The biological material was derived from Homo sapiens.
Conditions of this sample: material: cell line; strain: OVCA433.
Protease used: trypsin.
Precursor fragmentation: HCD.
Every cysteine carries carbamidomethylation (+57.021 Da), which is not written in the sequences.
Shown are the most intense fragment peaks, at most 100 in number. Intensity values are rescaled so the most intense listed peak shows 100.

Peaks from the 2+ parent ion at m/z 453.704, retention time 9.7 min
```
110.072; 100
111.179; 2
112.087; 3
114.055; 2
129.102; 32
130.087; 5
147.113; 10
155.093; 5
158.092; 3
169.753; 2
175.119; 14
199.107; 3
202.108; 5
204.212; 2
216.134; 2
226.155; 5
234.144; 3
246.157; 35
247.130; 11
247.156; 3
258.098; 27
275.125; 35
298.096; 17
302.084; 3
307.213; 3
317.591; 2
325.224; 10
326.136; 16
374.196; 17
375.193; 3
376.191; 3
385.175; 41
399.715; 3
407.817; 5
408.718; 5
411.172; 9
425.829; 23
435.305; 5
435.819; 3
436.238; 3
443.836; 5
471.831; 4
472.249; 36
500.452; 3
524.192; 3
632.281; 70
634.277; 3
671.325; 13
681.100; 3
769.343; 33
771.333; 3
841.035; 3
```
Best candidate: HHCPEAR [near certain, 99%]
Calculated monoisotopic mass: 905.3926 Da
Share of listed intensity explained: 61%
Protein match: Torsin-4A (TOR4A, Q9NXH8)
Protein's organism: Homo sapiens
Measured neutral mass: 905.393 Da
Annotation: 110.072 H immonium, 112.087 R-NH3 immonium, 158.092 y1-NH3, 175.119 y1, 246.157 y2, 247.130 a2, 275.125 b2, 298.096 internal HC, 375.193 y3, 385.175 y6^2, 472.249 y4, 524.192 internal HCPE, 632.281 y5, 769.343 y6